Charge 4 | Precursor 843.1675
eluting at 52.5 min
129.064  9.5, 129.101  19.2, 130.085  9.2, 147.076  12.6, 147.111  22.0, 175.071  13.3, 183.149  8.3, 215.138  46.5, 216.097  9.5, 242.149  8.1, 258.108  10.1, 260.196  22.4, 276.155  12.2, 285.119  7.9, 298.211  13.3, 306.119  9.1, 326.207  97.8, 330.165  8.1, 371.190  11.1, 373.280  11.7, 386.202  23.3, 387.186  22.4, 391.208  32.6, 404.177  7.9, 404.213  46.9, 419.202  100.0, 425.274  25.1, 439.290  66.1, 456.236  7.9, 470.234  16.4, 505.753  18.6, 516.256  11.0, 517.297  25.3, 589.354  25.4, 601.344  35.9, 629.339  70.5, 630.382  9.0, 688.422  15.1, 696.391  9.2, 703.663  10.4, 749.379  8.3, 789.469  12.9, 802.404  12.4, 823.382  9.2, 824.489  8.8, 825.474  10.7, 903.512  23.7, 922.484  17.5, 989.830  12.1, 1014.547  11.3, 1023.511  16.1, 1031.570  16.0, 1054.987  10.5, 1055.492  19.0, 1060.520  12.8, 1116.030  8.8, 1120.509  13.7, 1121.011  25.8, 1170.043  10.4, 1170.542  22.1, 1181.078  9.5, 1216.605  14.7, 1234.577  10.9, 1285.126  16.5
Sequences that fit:
1) SSQTGNKVHAIQC[+57.0215]DVRDPDMVQNTVSELIK, confident
Modified residues: carbamidomethylation on C13
Error: -1.3 ppm
Explained intensity: 33%
Taxon: Homo sapiens
Fragment annotation:
129.101,y1-H2O
130.085,y1-NH3
147.076,a2
147.111,y1
175.071,b2
260.196,y2
285.119,b3-H2O
330.165,int SEL
373.280,y3
404.177,b4
470.234,b9++
505.753,b10++
589.354,y5
688.422,y6
703.663,b19+++
789.469,y7
802.404,b8
903.512,y8
922.484,y16++
1014.547,y9-NH3
1031.570,y9
1054.987,b19++
1055.492,b19++ iso1
1120.509,b20++
1121.011,b20++ iso1
1170.043,b21++
1170.542,b21++ iso1

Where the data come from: organism=Homo sapiens. Conditions of this sample: clinical group: histologically normal; time: fetal; material: liver; extract: basic reversed-phase peptide fractionation; method: basic reversed-phase fractionation, LTQ Orbitrap Elite; fraction: 15. Fragmentation technique: HCD.